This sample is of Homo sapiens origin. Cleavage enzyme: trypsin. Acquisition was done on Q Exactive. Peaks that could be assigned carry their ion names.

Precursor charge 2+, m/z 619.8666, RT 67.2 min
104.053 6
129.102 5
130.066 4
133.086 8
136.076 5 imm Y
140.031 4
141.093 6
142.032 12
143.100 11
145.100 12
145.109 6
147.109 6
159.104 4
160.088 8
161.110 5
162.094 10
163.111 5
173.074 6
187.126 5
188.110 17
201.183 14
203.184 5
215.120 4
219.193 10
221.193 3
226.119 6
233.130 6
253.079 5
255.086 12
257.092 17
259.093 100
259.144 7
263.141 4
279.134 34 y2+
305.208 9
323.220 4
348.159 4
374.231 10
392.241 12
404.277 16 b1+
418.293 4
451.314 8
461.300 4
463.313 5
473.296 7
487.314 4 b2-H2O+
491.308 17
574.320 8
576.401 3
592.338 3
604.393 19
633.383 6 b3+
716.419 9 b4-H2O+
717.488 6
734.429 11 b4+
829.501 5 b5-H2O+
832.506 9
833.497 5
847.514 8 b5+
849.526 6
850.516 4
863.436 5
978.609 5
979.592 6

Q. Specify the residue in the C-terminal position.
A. Residue: tyrosine (Y).

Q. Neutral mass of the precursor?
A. Neutral mass = 2 × (m/z − 1.00728) = 1237.719 Da.

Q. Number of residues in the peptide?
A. It contains 8 residues.

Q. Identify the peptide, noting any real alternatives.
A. [iTRAQ8plex]-VTQTLIPY
ID confidence: confident, 98%
Also possible: none close

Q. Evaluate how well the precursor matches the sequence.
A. The error is -3.1 ppm, given a calculated m/z of 619.8685.

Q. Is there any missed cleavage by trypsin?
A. Zero missed sites.